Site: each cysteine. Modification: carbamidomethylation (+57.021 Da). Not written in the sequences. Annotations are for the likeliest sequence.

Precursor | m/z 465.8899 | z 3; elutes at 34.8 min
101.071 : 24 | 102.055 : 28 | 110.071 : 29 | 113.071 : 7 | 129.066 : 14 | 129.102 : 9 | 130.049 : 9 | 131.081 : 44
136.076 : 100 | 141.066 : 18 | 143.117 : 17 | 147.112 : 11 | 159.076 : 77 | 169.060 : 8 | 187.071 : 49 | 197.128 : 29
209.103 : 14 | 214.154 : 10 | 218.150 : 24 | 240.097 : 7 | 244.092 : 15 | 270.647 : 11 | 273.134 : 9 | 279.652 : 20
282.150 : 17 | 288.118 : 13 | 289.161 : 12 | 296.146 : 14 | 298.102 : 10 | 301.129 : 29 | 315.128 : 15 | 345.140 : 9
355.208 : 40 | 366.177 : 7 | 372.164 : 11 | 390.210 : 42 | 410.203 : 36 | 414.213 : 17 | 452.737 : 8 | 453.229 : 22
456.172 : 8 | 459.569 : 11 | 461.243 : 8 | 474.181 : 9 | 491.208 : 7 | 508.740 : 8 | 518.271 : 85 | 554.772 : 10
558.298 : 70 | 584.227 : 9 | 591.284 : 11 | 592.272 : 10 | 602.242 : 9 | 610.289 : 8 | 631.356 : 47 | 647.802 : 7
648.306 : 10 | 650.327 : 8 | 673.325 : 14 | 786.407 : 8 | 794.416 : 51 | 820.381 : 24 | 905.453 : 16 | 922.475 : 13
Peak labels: Q immonium at 101.071, E immonium at 102.055, H immonium at 110.071, y1-H2O+ at 129.102, a2+ at 131.081, Y immonium at 136.076, b2-H2O+ at 141.066, y1+ at 147.112, b2+ at 159.076, internal GE-H2O at 169.060, internal GE at 187.071, internal HA at 209.103, y2+ at 218.150, internal GEG at 244.092, internal YH-CO at 273.134, b3+ at 288.118, internal YH at 301.129, internal GEQ at 315.128, b4+ at 345.140, y3+ at 355.208, internal YHA at 372.164, internal IYH at 414.213, y7-NH3++ at 453.229, b5-H2O+ at 456.172, b5+ at 474.181, y4+ at 518.271, y9++ at 554.772, b6-H2O+ at 584.227, b6+ at 602.242, y10-H2O++ at 610.289, y5+ at 631.356, y11++ at 647.802, y11++ isotope at 648.306, y6+ at 794.416, y7-NH3+ at 905.453, y7+ at 922.475
First choice: TGEGEQYIYHAK, probability 0.99
Intensity explained: 67%; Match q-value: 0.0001; From protein: NADH dehydrogenase [ubiquinone] 1 alpha subcomplex subunit 12 (AXG93_4094s1000, A0A176VW72); Position in protein: 124-135; Order not shown by the fragments: none

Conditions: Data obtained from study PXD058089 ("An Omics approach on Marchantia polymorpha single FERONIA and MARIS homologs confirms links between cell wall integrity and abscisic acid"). This one is from Marchantia polymorpha. Sample conditions: run type: fraction series; material: thallus with rhizoids; pooled conditions: Tak-1, Tak-2, Mpfer-1, Mpmri-1; extract: strong cation exchange fractionation; fraction: SCX fraction 7. The enzyme used for digestion was trypsin. MS2 spectra: HCD, acquired on Q Exactive Plus.